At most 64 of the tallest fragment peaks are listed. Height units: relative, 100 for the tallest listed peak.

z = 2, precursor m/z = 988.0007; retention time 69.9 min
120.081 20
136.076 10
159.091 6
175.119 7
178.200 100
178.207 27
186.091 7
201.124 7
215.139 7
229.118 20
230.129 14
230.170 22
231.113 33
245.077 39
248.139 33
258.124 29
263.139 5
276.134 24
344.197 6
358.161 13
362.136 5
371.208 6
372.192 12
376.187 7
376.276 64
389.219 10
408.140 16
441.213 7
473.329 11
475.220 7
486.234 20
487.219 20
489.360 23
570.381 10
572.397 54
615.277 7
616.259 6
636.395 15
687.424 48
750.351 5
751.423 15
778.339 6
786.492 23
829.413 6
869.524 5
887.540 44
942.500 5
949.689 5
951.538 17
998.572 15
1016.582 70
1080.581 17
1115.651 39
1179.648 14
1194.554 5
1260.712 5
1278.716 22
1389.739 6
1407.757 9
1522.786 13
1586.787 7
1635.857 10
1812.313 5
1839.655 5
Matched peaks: 376.276: y1, 489.360: y2, 636.395: y3, 751.423: y4, 951.538: y6, 1080.581: y7, 1179.648: y8, 1586.787: y11, 276.134: b2, 389.219: b3, 572.397: y3-64, 687.424: y4-64, 786.492: y5-64, 887.540: y6-64, 1016.582: y7-64, 1115.651: y8-64, 1278.716: y9-64, 1407.757: y10-64, 1522.786: y11-64, 258.124: b2-18, 371.208: b3-18, 372.192: b3-17, 486.234: b4-18, 487.219: b4-17, 615.277: b5-18, 616.259: b5-17, 778.339: b6-18, 248.139: a2, 358.161: int. IDE, 362.136: int. VDM(ox), 376.187: int. FID, 408.140: int. DEY, 475.220: int. VDM(ox)L, 120.081: Imm-F, 136.076: Imm-Y, 230.170: cleaved tag
Ranked matches: {"QFIDEYVETVDM(ox)LK(tmt)": "99%"}
Modifications: oxidation on M12 and a TMT 6/10/11-plex tag on K14
Formula: C86[13C]4H140N17[15N]O29S
Error: +0.5 ppm
Intensity explained: 67%
Bond coverage: 9 of 13
Protein: Phosphoinositide 3-kinase adapter protein 1 (Pik3ap1, Q9EQ32)
Residues: 390-403
Protein's organism: Mus musculus
Observed mass: 1973.987 Da

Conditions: In terms of species, the sample is from Mus musculus. Experimental condition: run type: fraction series; material: liver; genotype: Hlcs floxed; time: 24 h fasted; tmt mix: eGFP-injected control and iCre-injected Hlcs liver knockout; fraction: 21. For digestion, trypsin was used. Acquisition details: instrument Orbitrap Fusion Lumos, fragmentation HCD.